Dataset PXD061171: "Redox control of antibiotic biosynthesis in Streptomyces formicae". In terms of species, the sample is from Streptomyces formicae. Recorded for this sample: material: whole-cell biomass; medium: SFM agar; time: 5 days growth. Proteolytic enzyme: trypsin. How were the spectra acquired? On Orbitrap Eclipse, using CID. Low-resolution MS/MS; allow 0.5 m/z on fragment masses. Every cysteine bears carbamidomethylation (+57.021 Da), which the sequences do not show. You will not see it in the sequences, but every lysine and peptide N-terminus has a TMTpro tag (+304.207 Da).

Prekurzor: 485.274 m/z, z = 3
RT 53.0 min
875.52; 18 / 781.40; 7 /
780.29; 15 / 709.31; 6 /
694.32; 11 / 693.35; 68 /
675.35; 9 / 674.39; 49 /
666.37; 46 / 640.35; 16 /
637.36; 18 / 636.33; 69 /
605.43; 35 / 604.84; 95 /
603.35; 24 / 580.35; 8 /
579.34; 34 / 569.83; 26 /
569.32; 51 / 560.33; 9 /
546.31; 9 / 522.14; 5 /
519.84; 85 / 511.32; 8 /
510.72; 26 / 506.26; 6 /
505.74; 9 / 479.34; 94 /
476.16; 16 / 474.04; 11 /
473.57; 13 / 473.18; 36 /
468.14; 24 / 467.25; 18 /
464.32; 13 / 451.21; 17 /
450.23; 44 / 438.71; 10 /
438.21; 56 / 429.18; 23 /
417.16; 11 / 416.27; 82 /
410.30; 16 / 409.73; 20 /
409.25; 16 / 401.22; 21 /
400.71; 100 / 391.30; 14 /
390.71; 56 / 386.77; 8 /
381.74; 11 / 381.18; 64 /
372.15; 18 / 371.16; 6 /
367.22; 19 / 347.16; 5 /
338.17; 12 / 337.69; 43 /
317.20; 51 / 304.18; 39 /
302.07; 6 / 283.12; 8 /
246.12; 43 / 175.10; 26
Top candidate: ALGGASGGYVAAR (0.99)
Chemical formula: C57[13C]7H105N17[15N]2O19; Explained intensity: 68%; Bond coverage: 10 of 12; Source protein: 2-amino-3-ketobutyrate coenzyme A ligase (kbl, A0A291QKF1); Protein positions: 248-260; Measured neutral mass: 1452.800 Da; Residues the ladder does not order: A1-G3
Identified fragments: 175.10 -> y1, 246.12 -> y2, 317.20 -> y3, 416.27 -> y4, 579.34 -> y5, 636.33 -> y6, 693.35 -> y7, 347.16 -> y7++, 780.29 -> y8, 390.71 -> y8++, 546.31 -> b3, 603.35 -> b4, 674.39 -> b5, 381.18 -> b6++, 409.73 -> b7++, 875.52 -> b8, 438.21 -> b8++, 519.84 -> b9++, 569.32 -> b10++, 604.84 -> b11++, 640.35 -> b12++, 400.71 -> b7-H2O++, 429.18 -> b8-H2O++, 510.72 -> b9-H2O++, 560.33 -> b10-H2O++, 479.34 -> precursor-H2O+++, 417.16 -> y4 13C, 580.35 -> y5 13C, 637.36 -> y6 13C, 675.35 -> b5 13C, 694.32 -> y7 13C, 781.40 -> y8 13C